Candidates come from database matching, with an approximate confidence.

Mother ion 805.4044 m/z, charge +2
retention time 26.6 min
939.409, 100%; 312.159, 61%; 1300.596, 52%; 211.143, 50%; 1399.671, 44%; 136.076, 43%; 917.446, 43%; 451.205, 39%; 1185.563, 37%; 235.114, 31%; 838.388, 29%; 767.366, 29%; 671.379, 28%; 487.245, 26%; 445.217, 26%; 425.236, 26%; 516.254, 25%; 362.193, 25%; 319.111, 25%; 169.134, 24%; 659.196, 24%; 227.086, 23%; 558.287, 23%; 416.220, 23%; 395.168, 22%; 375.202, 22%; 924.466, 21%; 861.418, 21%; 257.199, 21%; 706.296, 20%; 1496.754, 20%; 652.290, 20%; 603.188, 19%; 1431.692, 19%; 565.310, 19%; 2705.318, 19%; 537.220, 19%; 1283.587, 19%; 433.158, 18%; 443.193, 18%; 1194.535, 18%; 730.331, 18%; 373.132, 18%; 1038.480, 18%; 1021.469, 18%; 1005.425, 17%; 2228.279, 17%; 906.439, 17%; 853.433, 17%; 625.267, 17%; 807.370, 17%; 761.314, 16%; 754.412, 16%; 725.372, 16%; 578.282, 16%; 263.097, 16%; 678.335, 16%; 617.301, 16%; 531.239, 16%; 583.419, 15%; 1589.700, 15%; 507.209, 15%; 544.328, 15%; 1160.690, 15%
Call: LPVDFVTADKFDEN
Reliability: 0.99
Modified residues: none; Calculated mass: 1608.7672 Da; Intensity explained: 38%; Bonds covered: 8 of 13; Source protein: Phosphoglycerate kinase 1 (PGK1, P00558); Protein's organism: Homo sapiens; Measured neutral mass: 1608.794 Da; Order taken from the database: A8-D9, K10-N14
Marked peaks:
652.290: y5
838.388: y7
939.409: y8
1038.480: y9
1185.563: y10
1300.596: y11
1399.671: y12
1496.754: y13
211.143: b2
425.236: b4
671.379: b6
1021.469: y9-17
1283.587: y11-17
754.412: b7-18
730.331: b13-18(2+)
312.159: int(PVD)
416.220: int(TADK)
558.287: int(PVDFV)

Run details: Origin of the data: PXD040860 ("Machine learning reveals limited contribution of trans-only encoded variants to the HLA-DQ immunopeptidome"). The biological material was derived from Homo sapiens. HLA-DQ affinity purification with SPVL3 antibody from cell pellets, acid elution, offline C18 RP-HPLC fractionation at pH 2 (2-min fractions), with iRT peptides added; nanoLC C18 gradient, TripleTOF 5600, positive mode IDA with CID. Sample conditions: run type: fraction series; strain: IHW09023; material: HLA-homozygous B lymphoblastoid cells; medium: RPMI with 15% fetal bovine serum and sodium pyruvate; extract: HLA-DQ-bound peptides (SPVL3 antibody affinity eluate); fraction: RP-HPLC fraction 23. Enzyme: none (no digestion step). Mass spectrometer used: TripleTOF 5600.